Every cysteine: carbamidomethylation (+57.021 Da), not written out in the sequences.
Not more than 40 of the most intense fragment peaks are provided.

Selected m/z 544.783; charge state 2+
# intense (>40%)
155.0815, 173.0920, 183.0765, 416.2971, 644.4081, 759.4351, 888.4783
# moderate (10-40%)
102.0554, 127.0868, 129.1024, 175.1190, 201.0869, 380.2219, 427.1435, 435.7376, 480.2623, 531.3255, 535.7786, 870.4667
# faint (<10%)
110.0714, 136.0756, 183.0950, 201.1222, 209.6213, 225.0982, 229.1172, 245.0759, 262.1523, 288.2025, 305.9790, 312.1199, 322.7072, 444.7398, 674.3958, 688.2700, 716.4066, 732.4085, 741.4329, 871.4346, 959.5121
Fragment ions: {"y1 +R": 175.1190, "y2 +L": 288.2025, "y3 +K": 416.2971, "y4 +D": 531.3255, "y5 +L": 644.4081, "y5++": 322.7072, "y6 +D": 759.4351, "y6++": 380.2219, "y7 +E": 888.4783, "y7++": 444.7398, "y8 +A": 959.5121, "y8++": 480.2623, "b2 +(+42.01)-SA": 201.0869, "y7-H2O": 870.4667, "y7-H2O++": 435.7376, "b2-H2O": 183.0765, "b3-H2O": 312.1199, "b4-H2O": 427.1435, "a1": 102.0554, "a2": 173.0920, "precursor-H2O++": 535.7786, "int DL-CO": 201.1222, "int DL": 229.1172, "int ED": 245.0759}
Call: (+42.01)-SAEDLDKLR
Reliability: moderate

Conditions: This sample is of Homo sapiens origin. Conditions of this sample: run type: fraction series; material: kidney cortex biopsy, pooled; fraction: gel slice 19. Digestion: trypsin. Acquisition was done on Q Exactive HF.